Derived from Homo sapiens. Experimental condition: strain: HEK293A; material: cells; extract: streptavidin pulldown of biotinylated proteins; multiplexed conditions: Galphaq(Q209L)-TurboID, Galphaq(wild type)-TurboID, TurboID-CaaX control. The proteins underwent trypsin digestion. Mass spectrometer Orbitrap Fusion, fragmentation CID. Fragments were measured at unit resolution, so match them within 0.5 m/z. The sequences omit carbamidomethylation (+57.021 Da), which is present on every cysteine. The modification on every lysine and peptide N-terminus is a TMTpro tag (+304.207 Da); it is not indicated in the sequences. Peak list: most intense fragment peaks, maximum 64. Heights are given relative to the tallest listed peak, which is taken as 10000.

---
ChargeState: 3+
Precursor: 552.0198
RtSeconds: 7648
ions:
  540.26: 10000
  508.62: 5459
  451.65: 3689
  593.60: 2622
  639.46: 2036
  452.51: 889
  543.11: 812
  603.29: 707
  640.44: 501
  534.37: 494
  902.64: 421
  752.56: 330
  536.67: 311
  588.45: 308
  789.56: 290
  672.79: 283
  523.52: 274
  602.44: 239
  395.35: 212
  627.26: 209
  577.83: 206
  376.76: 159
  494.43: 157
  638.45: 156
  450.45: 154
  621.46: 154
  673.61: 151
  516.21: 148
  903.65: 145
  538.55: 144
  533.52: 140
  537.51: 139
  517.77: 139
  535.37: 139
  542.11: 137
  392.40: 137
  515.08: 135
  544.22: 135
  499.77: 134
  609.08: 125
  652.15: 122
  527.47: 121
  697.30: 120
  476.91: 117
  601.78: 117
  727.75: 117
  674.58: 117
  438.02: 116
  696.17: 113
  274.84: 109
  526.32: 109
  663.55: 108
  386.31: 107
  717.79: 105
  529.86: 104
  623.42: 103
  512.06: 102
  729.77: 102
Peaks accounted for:
395.35	b5²⁺
451.65	b6²⁺
508.62	b7²⁺
543.11	b8-H2O²⁺
588.45	b3
593.60	b9-H2O²⁺
602.44	b9²⁺
639.46	y3
640.44	y3 iso1
752.56	y4
789.56	b5
902.64	b6
903.65	b6 iso1
Leading candidate: ALVSNLISTK [98%]
PTMs: only the fixed ones | Elemental formula: C62[13C]14H134N14[15N]4O21 | Error: +3.2 ppm | Share of listed intensity explained: 49% | Backbone bonds with an ion: 5 of 9 | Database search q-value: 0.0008 | Species: Homo sapiens | Observed mass: 1653.038 Da | Order taken from the database: A1-V3, S4-N5, S8-T9